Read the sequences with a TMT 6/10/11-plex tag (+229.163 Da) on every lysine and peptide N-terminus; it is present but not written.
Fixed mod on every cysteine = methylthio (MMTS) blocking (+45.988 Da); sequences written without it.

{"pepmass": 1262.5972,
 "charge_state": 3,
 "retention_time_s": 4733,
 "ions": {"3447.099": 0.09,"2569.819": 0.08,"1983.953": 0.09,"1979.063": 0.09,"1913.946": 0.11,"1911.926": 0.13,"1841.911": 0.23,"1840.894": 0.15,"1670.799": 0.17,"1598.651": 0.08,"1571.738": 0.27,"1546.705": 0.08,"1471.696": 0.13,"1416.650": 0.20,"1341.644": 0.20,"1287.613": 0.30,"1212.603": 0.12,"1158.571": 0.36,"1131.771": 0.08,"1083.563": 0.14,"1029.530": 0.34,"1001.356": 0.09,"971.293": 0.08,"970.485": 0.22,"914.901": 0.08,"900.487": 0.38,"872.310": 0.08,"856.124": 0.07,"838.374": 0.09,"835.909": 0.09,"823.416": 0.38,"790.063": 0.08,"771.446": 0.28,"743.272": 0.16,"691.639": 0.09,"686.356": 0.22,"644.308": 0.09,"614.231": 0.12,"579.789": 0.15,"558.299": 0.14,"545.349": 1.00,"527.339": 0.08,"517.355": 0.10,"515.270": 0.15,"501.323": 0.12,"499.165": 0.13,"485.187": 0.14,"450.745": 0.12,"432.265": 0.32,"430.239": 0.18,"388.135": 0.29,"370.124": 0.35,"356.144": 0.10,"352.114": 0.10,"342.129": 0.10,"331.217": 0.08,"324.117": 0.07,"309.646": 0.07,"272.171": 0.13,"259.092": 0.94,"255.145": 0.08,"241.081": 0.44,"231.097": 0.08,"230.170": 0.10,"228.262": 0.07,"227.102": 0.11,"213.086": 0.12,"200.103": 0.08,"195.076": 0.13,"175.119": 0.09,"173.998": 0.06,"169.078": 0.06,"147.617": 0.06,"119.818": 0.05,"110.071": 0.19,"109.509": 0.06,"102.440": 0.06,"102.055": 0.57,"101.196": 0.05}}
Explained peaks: {"y1+": 175.119, "y2+": 272.171, "y4+": 430.239, "y5+": 558.299, "y6+": 686.356, "y7+": 823.416, "y8+": 970.485, "y9+": 1083.563, "y10+": 1212.603, "y11+": 1341.644, "y13+": 1571.738, "y14+": 1670.799, "y14++": 835.909, "b1+": 331.217, "b2+": 432.265, "b3+": 545.349, "b5+": 771.446, "b6+": 900.487, "b7+": 1029.530, "b8+": 1158.571, "b9+": 1287.613, "b10+": 1416.650, "y2-NH3+": 255.145, "b3-H2O+": 527.339, "a3+": 517.355, "int(AAG)": 200.103, "int(TE-H2O)": 213.086, "int(PE)": 227.102, "int(TE)": 231.097, "int(EE-H2O)": 241.081, "int(EE)": 259.092, "int(PEE)": 356.144, "int(EEE-H2O)": 370.124, "int(EEE)": 388.135, "int(PEEE)": 485.187, "int(PEEEE)": 614.231, "int(PEEEEE)": 743.272, "immonium E": 102.055, "immonium H": 110.071, "whole tag": 230.170}
Hits:
* TTLPEEEEEEEEEAAGLVTEEELFHQQGTPR (0.99)
Elemental formula: C158[13C]4H250N39[15N]O64
Calculated mass: 3784.7642 Da
Precursor error: +1.5 ppm
Matched intensity: 72%
Bonds covered: 21 of 30
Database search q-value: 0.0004
Measured neutral mass: 3784.770 Da
Order not shown by the fragments: P4-E5, E11-L17, T19-E20, G28-T29

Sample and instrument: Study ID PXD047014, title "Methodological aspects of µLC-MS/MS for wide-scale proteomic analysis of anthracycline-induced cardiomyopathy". The sample derives from Oryctolagus cuniculus. Recorded for this sample: strain: New Zealand White; material: left ventricular myocardium; tmt channels: daunorubicin-treated and saline control, 3 animals each. Digest: trypsin. Mass spectrometer Q Exactive, fragmentation HCD.